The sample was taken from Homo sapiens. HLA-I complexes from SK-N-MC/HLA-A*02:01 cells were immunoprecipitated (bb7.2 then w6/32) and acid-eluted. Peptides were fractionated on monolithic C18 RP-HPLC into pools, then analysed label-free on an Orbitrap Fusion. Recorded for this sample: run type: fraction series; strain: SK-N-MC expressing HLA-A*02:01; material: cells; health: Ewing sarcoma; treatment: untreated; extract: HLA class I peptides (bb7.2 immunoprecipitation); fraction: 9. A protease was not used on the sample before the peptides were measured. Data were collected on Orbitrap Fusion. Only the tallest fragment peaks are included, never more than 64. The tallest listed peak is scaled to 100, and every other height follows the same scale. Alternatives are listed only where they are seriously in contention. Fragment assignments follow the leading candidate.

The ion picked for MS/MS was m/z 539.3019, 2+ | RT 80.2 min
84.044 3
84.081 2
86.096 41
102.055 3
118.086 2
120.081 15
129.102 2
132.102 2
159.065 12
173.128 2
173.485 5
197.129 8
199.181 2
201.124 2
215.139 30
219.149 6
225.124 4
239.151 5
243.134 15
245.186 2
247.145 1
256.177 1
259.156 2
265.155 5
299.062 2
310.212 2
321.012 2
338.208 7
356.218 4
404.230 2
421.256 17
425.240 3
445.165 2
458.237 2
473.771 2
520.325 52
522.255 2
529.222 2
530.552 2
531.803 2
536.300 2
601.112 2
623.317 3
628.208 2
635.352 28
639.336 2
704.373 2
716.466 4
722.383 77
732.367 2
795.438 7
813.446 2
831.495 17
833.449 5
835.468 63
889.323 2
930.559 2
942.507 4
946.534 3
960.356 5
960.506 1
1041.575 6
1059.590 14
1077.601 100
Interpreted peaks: 1077.601 prec+, 722.383 y_6+, 835.468 y_7+, 520.325 y_4+, 86.096 Imm-L/I, 215.139 a_2+, 635.352 y_5+, 421.256 y_3+, 120.081 Imm-F, 243.134 b_2+, 795.438 b_7-H2O+, 338.208 b_3-H2O+, 265.155 y_2+, 356.218 b_3+, 225.124 b_2-H2O+, 942.507 b_8-H2O+, 425.240 b_4-H2O+, 102.055 a_1+, 84.044 Imm-E-H2O, 173.128 int(LS-CO), 404.230 y_3-NH3+, 118.086 y_1+, 639.336 b_6-H2O+, 704.373 y_6-H2O+, 201.124 int(LS), 813.446 b_7+, 458.237 int(SDVR), 256.177 int(VR)
Candidate: ELLSDVRFV (prob. 0.99)
Modifications: none
Error: +2.4 ppm
Matched intensity: 79%
Cleavages seen: 7 of 8
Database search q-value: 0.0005
Neutral mass: 1076.589 Da
Residues whose order the peaks leave open: E1-L2
Another precursor seems to contribute: FVDTRTLLL [z=2] - 132.102 y_1+, 245.186 y_2+, 247.145 b_2+, 716.466 y_6+, 831.495 y_7+, 833.449 b_7+, 930.559 y_8+, 946.534 b_8+